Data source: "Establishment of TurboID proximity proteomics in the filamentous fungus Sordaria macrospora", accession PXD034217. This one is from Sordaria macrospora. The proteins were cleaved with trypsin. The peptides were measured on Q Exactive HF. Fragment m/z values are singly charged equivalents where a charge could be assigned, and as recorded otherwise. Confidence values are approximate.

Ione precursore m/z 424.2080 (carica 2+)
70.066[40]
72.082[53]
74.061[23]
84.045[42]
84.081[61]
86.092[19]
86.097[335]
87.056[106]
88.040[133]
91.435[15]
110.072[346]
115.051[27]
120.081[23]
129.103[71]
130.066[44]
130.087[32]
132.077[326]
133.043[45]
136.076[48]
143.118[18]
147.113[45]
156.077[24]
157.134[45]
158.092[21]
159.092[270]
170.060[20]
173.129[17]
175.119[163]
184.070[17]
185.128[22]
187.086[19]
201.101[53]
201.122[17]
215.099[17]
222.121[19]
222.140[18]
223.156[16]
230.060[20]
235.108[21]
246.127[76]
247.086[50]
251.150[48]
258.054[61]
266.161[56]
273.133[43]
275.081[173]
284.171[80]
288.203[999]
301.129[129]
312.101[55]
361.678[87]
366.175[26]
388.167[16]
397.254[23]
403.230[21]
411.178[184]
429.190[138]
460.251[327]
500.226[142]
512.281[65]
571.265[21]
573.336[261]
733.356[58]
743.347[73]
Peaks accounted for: 175.119 -> y1+ +R, 288.203 -> y2+ +I, 403.230 -> y3+ +D, 460.251 -> y4+ +G, 573.336 -> y5+ +L, 275.081 -> b2+ +NC(+57.02), 388.167 -> b3+ +L, 158.092 -> y1-NH3+, 258.054 -> b2-NH3+, 87.056 -> a1+, 247.086 -> a2+, 86.097 -> Imm-L/I, 88.040 -> Imm-D, 133.043 -> Imm-C(cam)
Candidate: NC(+57.02)LGDIR
Chance of being right: 0.99
Modified residues: carbamidomethylation on C2 | Elemental formula: C33H58N12O12S | Monoisotopic mass: 846.4018 Da | Species: Sordaria macrospora | Precursor neutral mass: 846.401 Da | Order not shown by the fragments: N1-C2